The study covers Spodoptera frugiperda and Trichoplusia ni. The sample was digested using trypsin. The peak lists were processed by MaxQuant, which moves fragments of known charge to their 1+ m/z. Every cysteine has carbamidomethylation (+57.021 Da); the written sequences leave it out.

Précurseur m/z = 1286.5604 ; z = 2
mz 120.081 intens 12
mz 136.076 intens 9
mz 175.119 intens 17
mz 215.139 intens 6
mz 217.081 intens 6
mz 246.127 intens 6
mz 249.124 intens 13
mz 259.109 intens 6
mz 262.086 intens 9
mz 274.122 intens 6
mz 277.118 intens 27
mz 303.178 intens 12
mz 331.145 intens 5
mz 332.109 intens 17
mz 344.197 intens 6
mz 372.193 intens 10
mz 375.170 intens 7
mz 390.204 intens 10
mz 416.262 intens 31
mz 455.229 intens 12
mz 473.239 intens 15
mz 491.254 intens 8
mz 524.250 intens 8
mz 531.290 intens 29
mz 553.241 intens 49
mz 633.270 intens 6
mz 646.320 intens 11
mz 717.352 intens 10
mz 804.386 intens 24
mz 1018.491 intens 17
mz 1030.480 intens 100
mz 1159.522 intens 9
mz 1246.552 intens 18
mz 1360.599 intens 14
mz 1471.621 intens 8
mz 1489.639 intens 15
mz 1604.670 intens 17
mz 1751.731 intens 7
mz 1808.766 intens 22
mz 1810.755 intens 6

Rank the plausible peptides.
EFLTCLGFDENSEPESADDIQR (0.99)

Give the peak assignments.
175.119 [y1]; 303.178 [y2]; 416.262 [y3]; 531.290 [y4]; 646.320 [y5]; 717.352 [y6]; 804.386 [y7]; 1030.480 [y9]; 1159.522 [y10]; 1246.552 [y11]; 1360.599 [y12]; 1489.639 [y13]; 1604.670 [y14]; 1751.731 [y15]; 1808.766 [y16]; 277.118 [b2]; 390.204 [b3]; 491.254 [b4]; 1471.621 [y13-H2O]; 259.109 [b2-H2O]; 372.193 [b3-H2O]; 473.239 [b4-H2O]; 633.270 [b5-H2O]; 249.124 [a2]; 215.139 [internal-LT]; 217.081 [internal-SE]; 246.127 [internal-CL-CO]; 262.086 [internal-TC]; 274.122 [internal-CL]; 331.145 [internal-CLG]; 375.170 [internal-LTC]; 120.081 [Imm-F]

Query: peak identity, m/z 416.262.
m/z 416.262 is y3: the last 3 residues (IQR), charge 1+.

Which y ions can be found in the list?
y1, y2, y3, y4, y5, y6, y7, y9, y10, y11, y12, y13, y14, y15 and y16.

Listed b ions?
b2, b3 and b4.